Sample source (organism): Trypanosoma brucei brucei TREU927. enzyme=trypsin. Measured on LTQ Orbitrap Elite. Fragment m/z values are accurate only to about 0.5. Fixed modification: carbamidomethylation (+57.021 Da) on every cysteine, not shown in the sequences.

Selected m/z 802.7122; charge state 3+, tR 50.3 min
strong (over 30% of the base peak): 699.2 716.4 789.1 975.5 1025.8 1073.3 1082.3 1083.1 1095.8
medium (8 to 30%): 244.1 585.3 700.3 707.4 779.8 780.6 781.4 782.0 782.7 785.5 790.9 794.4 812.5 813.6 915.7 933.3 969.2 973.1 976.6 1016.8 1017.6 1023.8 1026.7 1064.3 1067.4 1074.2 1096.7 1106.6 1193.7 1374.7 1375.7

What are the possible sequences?
SEGSTDNGHQVTSMYLNDLLPK
Match confidence: high

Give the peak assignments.
244.1 is y2; 585.3 is y5; 699.2 is y6; 812.5 is y7; 975.5 is y8; 1106.6 is y9; 1193.7 is y10; 915.7 is y16++; 973.1 is y17++; 1023.8 is y18++; 1067.4 is y19++; 1095.8 is y20++; 716.4 is b14++; 969.2 is b18++; 1025.8 is b19++; 1082.3 is b20++; 794.4 is y7-H2O; 1375.7 is y12-H2O; 707.4 is b14-H2O++; 1016.8 is b19-H2O++ or b19-NH3++; 1073.3 is b20-H2O++ or b20-NH3++; 700.3 is y6 M+1; 813.6 is y7 M+1; 976.6 is y8 M+1

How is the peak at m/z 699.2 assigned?
The peak at m/z 699.2 comes from y6, that is, the last 6 residues (NDLLPK), charge 1+.